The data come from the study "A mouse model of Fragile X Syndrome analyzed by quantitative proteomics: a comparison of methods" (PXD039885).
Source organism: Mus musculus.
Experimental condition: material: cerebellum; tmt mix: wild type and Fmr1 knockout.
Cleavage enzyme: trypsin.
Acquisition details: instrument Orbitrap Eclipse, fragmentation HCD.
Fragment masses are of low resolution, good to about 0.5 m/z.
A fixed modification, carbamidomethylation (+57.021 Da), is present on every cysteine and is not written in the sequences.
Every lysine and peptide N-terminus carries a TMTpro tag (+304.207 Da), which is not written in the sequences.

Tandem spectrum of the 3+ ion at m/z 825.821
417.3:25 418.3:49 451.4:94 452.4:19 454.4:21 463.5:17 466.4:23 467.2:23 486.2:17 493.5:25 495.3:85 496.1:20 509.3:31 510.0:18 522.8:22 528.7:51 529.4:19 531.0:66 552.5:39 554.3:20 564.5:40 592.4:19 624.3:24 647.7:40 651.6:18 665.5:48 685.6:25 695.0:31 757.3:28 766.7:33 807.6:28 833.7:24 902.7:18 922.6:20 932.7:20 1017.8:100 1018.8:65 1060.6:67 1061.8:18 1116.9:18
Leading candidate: STATPAVGAWLVPIDQLK
Probability correct: 0.99
PTMs: only the fixed ones
Matched intensity: 49%
Backbone bonds with an ion: 10 of 17
Protein: Bridge-like lipid transfer protein family member 1 (Bltp1, A2AAE1)
Species: Mus musculus
Order not shown by the fragments: S1-T2, A3-T4, P5-A6, G8-A9, P13-I14, D15-L17
Assignments: 451.4 -> y1, 452.4 -> y1 isotope, 493.5 -> b2, 531.0 -> b9 2+, 564.5 -> b3 or y2, 624.3 -> b10 2+, 665.5 -> b4, 807.6 -> y4, 833.7 -> b6, 902.7 -> y5-H2O, 932.7 -> b7, 1017.8 -> y6, 1018.8 -> y6 isotope, 1060.6 -> b9, 1061.8 -> b9 isotope, 1116.9 -> y7